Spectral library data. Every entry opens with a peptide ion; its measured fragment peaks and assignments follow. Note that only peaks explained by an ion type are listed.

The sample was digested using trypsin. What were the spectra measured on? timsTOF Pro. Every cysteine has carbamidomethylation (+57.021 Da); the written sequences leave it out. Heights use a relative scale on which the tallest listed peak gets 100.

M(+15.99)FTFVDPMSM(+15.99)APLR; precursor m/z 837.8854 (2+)
[295.107] 6 <b2>
[378.145] 17 <b3-H2O>
[385.256] 8 <y3>
[396.159] 15 <b3>
[456.292] 6 <y4>
[463.217] 4 <TFVD internal>
[515.226] 8 <a4>
[517.238] 5 <y9(2+)>
[525.212] 20 <b4-H2O>
[543.223] 30 <b4>
[578.297] 6 <b5-CH4SO>
[614.295] 10 <a5>
[642.293] 30 <b5>
[690.359] 13 <y6>
[693.319] 8 <b6-CH4SO>
[757.319] 19 <b6>
[821.399] 9 <y7>
[854.450] 35 <y8-CH4SO>
[918.450] 100 <y8>
[1033.473] 84 <y9>
[1132.546] 33 <y10>
[1279.606] 23 <y11>
ID confidence: confident, 98%